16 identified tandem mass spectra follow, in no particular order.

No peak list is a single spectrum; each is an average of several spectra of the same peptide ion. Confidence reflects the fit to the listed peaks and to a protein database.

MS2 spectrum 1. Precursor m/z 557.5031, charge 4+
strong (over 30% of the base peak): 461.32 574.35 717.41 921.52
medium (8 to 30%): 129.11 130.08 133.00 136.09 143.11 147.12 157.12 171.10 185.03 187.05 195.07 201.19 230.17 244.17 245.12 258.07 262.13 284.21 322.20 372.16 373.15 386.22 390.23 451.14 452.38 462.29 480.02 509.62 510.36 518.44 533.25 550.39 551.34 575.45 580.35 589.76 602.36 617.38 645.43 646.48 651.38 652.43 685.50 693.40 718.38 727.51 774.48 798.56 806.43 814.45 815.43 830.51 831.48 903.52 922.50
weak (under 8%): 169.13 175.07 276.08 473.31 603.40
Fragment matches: y1 +K at 147.12, y2 +D at 262.13, y3 +Q at 390.23, y4 +A at 461.32, y5 +I at 574.35, y6 +A at 645.43, y7 +E at 774.48, b2 +GH at 195.07, b5 +TFH at 580.35, b6 +L at 693.40, b7 +L at 806.43, b8 +D at 921.52, b12^2 at 727.51, y1-H2O at 129.11, y2-H2O at 244.17, y2-NH3 at 245.12, b8-H2O at 903.52, b10^2 or b15^3 at 589.76, y4+i at 462.29, y5+i at 575.45, y6+i at 646.48, b8+i at 922.50
Best match: GHTFHLLDPC[Carbamidomethyl]C[Carbamidomethyl]DEAIAQDK [0.99]
Modifications: carbamidomethylation on C10 and carbamidomethylation on C11 | Bonds covered: 12 of 18 | Order not fixed by the main ion series: G1-H2, T3-H5, P9-D12

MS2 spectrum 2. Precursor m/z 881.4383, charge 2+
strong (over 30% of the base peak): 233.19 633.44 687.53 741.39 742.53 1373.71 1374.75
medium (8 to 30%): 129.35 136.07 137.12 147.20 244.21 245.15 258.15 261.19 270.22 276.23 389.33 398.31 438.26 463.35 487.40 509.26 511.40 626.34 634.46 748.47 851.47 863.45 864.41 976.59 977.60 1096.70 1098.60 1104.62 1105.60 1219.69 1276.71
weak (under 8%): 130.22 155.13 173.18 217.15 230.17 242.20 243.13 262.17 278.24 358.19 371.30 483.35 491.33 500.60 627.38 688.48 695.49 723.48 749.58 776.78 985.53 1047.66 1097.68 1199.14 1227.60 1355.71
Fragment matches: y1 +K at 147.20, y2 +E at 276.23, y5 +PFL at 633.44, y6 +D at 748.47, y7 +D at 863.45, y8 +L at 976.59, y9 +A at 1047.66, y10 +G at 1104.62, y11 +D at 1219.69, y12 +G at 1276.71, y13 +P at 1373.71, y13^2 at 687.53, b2 +FL at 261.19, y2-H2O at 258.15, b2-NH3 at 244.21, a2 at 233.19, y3 or b3 at 389.33, y5+i at 634.46, y6+i at 749.58, y7+i at 864.41, y8+i at 977.60, y10+i at 1105.60, y13+i at 1374.75
Best match: FLQPGDGALDDPFLEK [0.99]
Modifications: none | Bonds covered: 12 of 15 | Order not fixed by the main ion series: F1-L2, P12-L14

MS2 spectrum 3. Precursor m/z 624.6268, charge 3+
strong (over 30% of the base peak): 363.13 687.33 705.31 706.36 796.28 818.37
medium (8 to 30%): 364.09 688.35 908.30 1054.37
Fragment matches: y3 +SEK at 363.13, y7 at 796.28, y9 +EE at 1054.37, b7 at 818.37, y8-NH3 at 908.30, b6-H2O at 687.33, b6 or y12^2 at 705.31, b6-H2O+i at 688.35
Best match: HPLDLELEENDGFSEK [0.90]
Modifications: none | Bonds covered: 3 of 15 | Order not fixed by the main ion series: H1-L7, N10-F13, S14-K16

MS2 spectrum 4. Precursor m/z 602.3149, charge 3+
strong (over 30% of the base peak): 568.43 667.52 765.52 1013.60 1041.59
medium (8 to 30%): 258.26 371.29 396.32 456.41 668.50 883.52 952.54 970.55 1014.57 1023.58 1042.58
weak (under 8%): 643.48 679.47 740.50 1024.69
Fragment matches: y5 at 568.43, y6 +V at 667.52, b9 at 883.52, b10 +S at 970.55, b11 +A at 1041.59, b10-H2O at 952.54, b11-H2O at 1023.58, a7 at 643.48, a8 at 740.50, y6+i at 668.50, b11-H2O+i at 1024.69, b11+i at 1042.58
Best match: GSEAVRAPDSAPVAQPPR [0.90]
Modifications: none | Bonds covered: 5 of 17 | Protein: Eukaryotic translation initiation factor 3 subunit A (TIF3A1, Q9XHR2) | Species: Zea mays | Order not fixed by the main ion series: G1-D9, A14-R18

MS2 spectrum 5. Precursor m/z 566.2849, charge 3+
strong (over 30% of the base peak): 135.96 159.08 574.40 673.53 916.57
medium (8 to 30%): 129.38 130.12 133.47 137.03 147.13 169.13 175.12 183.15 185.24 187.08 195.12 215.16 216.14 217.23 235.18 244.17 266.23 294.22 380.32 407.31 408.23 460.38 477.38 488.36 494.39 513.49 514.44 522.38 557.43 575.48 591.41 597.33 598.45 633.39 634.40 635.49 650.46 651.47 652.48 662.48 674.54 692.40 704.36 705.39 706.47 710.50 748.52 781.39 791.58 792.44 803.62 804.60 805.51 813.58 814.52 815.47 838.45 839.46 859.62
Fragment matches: y1 +R at 175.12, y4 +SVV at 460.38, y5 +N at 574.40, y6 +V at 673.53, y7 +W at 859.62, y8 +G at 916.57, y9^2 +A at 494.39, b2 +GH at 195.12, b3 +A at 266.23, b6 +DTD at 597.33, b8 +LA at 781.39, b9 +G at 838.45, y5-NH3 at 557.43, b7-H2O at 692.40, W immonium at 159.08, y5+i at 575.48, b6+i at 598.45, y6+i at 674.54, b9+i at 839.46
Best match: GHADTDLAGWVNSVVR [0.99]
Modifications: none | Bonds covered: 10 of 15 | Order not fixed by the main ion series: G1-H2, D4-D6, S13-V15

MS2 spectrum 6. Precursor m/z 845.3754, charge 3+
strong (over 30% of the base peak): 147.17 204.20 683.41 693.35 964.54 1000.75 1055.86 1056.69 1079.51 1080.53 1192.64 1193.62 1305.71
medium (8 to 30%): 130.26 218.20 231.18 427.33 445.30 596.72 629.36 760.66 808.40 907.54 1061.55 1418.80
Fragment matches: y1 +K at 147.17, y2 +A at 218.20, y6 at 683.41, y8 +HS at 907.54, y9 +G at 964.54, y10 +D at 1079.51, y11 +I at 1192.64, y11^2 at 596.72, y12 +L at 1305.71, y13 +L at 1418.80, y18^2 at 1000.75, b3^2 +GYW at 204.20, y1-NH3 at 130.26, y8-H2O^2 at 445.30, y10-H2O at 1061.55, y10+i at 1080.53, y11+i at 1193.62
Best match: GYWQFDM[Oxidation]GDLLIDGHSTGFC[Carbamidomethyl]AK [0.85] or GYW[Oxidation]QFDMGDLLIDGHSTGFC[Carbamidomethyl]AK [0.05]
Modifications: oxidation on M7 and carbamidomethylation on C20 | Bonds covered: 11 of 21 | Order not fixed by the main ion series: G1-W3, F5-D9, H15-S16, T17-C20

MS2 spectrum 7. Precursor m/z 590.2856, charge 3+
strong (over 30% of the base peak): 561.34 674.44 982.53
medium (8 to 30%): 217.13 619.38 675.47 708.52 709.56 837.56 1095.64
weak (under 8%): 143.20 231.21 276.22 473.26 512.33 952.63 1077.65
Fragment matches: y5 at 561.34, y6 +L at 674.44, b5 at 619.38, b8 +FSE at 982.53, b9 +L at 1095.64, b4-NH3 at 473.26, b9-H2O at 1077.65, y6+i at 675.47
Best match: KMETEFSELLDAAER [0.90]
Modifications: none | Bonds covered: 4 of 14 | Order not fixed by the main ion series: K1-E5, F6-E8, D11-R15

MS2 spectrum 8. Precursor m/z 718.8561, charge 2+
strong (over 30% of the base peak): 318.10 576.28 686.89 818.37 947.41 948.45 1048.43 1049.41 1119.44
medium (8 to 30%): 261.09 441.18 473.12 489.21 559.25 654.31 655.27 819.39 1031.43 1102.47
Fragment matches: y4 at 489.21, y5 +S at 576.28, y7 +NQ at 818.37, y8 +E at 947.41, y9 +T at 1048.43, y10 +A at 1119.44, b3 +GIM[Oxidation] at 318.10, y5-NH3 at 559.25, y9-NH3 at 1031.43, y10-NH3 at 1102.47, b5-NH3 at 473.12, y7+i at 819.39, y8+i at 948.45, y9+i at 1049.41
Best match: GIM[Oxidation]ATENQSQTIK [0.99]
Modifications: oxidation on M3 | Bonds covered: 6 of 12 | Order not fixed by the main ion series: G1-M3, N7-Q8, Q10-K13

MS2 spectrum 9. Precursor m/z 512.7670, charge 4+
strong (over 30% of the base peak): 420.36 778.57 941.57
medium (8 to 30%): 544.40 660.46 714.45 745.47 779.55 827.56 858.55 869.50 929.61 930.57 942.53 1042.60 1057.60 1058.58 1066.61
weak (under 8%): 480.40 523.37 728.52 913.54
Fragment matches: y6 at 745.47, y7 +L at 858.55, y8 +A at 929.61, y9 +H at 1066.61, b15^3 at 544.40, b8-H2O at 827.56, y8+i at 930.57
Best match: FNVVQTGVHHALNPDPFR [0.90]
Modifications: none | Bonds covered: 5 of 17 | Order not fixed by the main ion series: F1-H9, N13-D15, P16-R18

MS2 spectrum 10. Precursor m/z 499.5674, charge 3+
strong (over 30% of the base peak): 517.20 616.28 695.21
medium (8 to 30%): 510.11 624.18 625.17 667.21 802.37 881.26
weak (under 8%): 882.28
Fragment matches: y5 at 517.20, y6 +V at 616.28, y7 +W at 802.37, b5 at 510.11, b6 +N at 624.18, b7 +A at 695.21, b8 +W at 881.26, a7 at 667.21, b6+i at 625.17, b8+i at 882.28
Best match: HAN[Deamidated]GENAWVGIDGR [0.85] or HANGEN[Deamidated]AWVGIDGR [0.05]
Modifications: deamidation on N3 | Bonds covered: 5 of 13 | Order not fixed by the main ion series: H1-E5, G10-R14

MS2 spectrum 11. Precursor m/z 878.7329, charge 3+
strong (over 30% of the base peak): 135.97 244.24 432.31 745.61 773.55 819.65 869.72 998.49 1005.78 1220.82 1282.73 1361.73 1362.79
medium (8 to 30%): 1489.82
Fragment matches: y4 at 432.31, y7 +VIE at 773.55, y12 at 1361.73, y13 +K at 1489.82, y17^2 at 1005.78, y21^2 at 1220.82, b9 at 998.49, y2-H2O at 244.24, y13^2 or b13^2 at 745.61, y12+i at 1362.79
Best match: GHDGEEPFEFKTDEDQVIEGLDK [0.90]
Modifications: none | Bonds covered: 7 of 22 | Order not fixed by the main ion series: G1-H2, D3-E6, P7-E9, T12-Q16, V17-E19, G20-K23

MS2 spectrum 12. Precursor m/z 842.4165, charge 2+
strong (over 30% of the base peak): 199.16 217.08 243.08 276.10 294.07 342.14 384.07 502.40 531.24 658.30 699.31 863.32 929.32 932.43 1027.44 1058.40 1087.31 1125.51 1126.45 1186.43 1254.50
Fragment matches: y8 at 863.32, y10 +VY at 1125.51, y11 +E at 1254.50, b6 at 658.30, a5 or y5-H2O at 531.24, y10+i at 1126.45
Best match: KGMLEVYNSLSEEGK [0.90]
Modifications: none | Bonds covered: 4 of 14 | Order not fixed by the main ion series: K1-L4, N8-K15

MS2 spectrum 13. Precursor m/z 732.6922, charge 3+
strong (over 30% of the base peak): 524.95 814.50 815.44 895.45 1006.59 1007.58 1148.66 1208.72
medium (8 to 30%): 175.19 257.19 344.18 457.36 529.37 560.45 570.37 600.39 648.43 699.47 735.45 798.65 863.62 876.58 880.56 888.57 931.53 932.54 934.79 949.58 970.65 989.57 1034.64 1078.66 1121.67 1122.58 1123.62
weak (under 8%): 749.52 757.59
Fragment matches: y1 +R at 175.19, y4 +AWP at 529.37, y5 +A at 600.39, y6 +V at 699.47, y8 +SY at 949.58, y9 +G at 1006.59, y11 +AA at 1148.66, b9 at 814.50, b11^2 +YA at 524.95, b12^2 +A at 560.45, b16^2 at 749.52, y8-H2O at 931.53, y8-NH3 at 932.54, y9-NH3 at 989.57, b9+i at 815.44, y9+i at 1007.58
Best match: HASSAAAFAYAAAGSYVAAWPR [0.90]
Modifications: none | Bonds covered: 9 of 21 | Order not fixed by the main ion series: H1-A9, Y10-A11, S15-Y16, A19-P21

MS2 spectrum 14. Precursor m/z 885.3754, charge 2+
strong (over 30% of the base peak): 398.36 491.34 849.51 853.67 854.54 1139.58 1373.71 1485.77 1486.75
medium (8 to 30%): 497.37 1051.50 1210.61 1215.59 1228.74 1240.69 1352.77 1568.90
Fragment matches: y4 at 491.34, y7 +QDD at 849.51, y9 +SD at 1051.50, y13 at 1485.77, b3 +HM[Oxidation]I at 398.36, y13+i at 1486.75
Best match: HM[Oxidation]IYASSDQDDWGTK [0.90]
Modifications: oxidation on M2 | Bonds covered: 5 of 14 | Order not fixed by the main ion series: H1-M2, Y4-S6, S7-D8, Q9-D11, W12-K15

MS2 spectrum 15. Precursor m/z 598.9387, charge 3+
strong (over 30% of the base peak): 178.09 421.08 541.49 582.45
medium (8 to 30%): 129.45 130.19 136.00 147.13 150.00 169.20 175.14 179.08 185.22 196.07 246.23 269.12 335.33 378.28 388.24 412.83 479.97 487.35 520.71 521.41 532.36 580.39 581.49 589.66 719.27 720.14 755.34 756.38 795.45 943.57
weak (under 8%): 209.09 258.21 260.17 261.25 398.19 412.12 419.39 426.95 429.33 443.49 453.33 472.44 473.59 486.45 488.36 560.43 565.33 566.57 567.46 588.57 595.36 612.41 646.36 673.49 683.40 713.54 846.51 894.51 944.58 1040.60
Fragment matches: y1 +K at 147.13, y2 +V at 246.23, y5 +HND at 612.41, y6 +A at 683.40, y7 +Y at 846.51, y8 +P at 943.57, y8^2 at 472.44, y9 +P at 1040.60, y9^2 at 520.71, b2 +HM at 269.12, b6 at 755.34, b7^2 +P at 426.95, y1-NH3 at 130.19, y5-NH3 at 595.36, b3-H2O at 388.24, b6^2 or a3 at 378.28, Y immonium at 136.00, b6+i at 756.38
Best match: HMHSFDPPYAHNDVK [0.99]
Modifications: none | Bonds covered: 8 of 14 | Order not fixed by the main ion series: H1-M2, H3-D6, H11-D13

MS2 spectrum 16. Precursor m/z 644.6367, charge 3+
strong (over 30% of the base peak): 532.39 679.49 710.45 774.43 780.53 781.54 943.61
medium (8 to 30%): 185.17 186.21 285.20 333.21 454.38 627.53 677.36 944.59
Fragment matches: y6 at 532.39, y7 +F at 679.49, y8 +T at 780.53, y9 +Y at 943.61, b2 +HM[Oxidation] at 285.20, b7 at 774.43, b11^2 at 627.53, y2-H2O at 186.21
Best match: HM[Oxidation]EGFGVNTYTFVSAAGK [0.90]
Modifications: oxidation on M2 | Bonds covered: 6 of 17 | Protein: Catalase isozyme 3 (CAT3, P18123) | Species: Zea mays | Order not fixed by the main ion series: H1-M2, E3-V7, N8-T9, V13-K18

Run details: This sample is of Zea mays origin. Fragmented by HCD. Expect fragment mass errors of up to 0.5 m/z.